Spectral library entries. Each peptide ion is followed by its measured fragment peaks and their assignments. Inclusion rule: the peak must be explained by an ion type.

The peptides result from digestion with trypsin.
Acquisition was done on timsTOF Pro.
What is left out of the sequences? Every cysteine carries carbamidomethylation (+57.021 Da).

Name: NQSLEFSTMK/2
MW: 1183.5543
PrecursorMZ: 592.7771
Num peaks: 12
278.150 15 y2
330.145 10 b3
379.197 12 y3
425.208 11 b4-H2O
466.227 51 y4
526.750 10 y9-H2O^2
613.294 61 y5
724.325 20 y6-H2O
742.341 55 y6
855.414 52 y7
942.445 100 y8
1053.477 19 y9-NH3
Probability: 99%